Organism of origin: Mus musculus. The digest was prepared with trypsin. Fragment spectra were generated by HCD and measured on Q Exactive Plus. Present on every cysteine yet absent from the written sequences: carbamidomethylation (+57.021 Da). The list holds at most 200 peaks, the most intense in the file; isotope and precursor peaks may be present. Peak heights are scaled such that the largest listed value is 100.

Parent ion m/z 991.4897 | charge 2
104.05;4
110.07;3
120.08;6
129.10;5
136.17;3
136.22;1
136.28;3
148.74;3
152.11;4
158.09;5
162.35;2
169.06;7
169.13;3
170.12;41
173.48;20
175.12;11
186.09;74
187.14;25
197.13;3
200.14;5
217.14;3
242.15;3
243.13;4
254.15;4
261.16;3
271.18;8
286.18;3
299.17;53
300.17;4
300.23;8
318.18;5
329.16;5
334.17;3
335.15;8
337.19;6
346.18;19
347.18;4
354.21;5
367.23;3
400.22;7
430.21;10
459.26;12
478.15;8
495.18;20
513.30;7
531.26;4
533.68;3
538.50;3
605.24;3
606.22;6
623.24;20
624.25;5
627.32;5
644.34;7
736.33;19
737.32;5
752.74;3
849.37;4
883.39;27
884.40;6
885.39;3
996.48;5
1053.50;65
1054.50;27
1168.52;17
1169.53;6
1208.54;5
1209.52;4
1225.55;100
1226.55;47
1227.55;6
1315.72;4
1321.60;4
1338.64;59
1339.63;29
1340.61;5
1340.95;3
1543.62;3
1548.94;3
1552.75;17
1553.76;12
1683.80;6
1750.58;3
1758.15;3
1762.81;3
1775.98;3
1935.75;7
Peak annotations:
- immonium M, 104.05
- immonium F, 120.08
- a2, 158.09
- b2-NH3, 169.06
- y1, 175.12
- b2, 186.09
- int. LQ, 242.15
- int. LF, 261.16
- a3, 271.18
- b3, 299.17
- b3 13C, 300.17
- int. GLF, 318.18
- y2, 335.15
- int. MK(+86.04), 346.18
- int. MK(+86.04) 13C, 347.18
- b4, 430.21
- int. IMK(+86.04), 459.26
- y3-NH3, 478.15
- y3, 495.18
- y4-NH3, 606.22
- y4, 623.24
- y4 13C, 624.25
- b5-NH3, 627.32
- b5, 644.34
- y5, 736.33
- y5 13C, 737.32
- y6, 883.39
- y6 13C, 884.40
- y7, 996.48
- y8, 1053.50
- y8 13C, 1054.50
- y9, 1168.52
- y9 13C, 1169.53
- y10, 1225.55
- y10 13C, 1226.55
- y10 13C2, 1227.55
- y11-NH3, 1321.60
- y11, 1338.64
- y12, 1552.75
- y12 13C, 1553.76
- y13, 1683.80
Possible sequences:
- ANIMK(+86.04)LGDGLFLQCCR	90%
Mods: hydroxyisobutyrylation on K5
Elemental formula: C84H140N24O25S3
Calculated monoisotopic mass: 1980.9584 Da
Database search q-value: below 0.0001
Source protein: Isocitrate dehydrogenase [NAD] subunit gamma 1, mitochondrial (Idh3g, P70404)
Position in protein: 222-237
Taxon: Mus musculus
Neutral mass: 1980.965 Da
Residues whose order the peaks leave open: A1-N2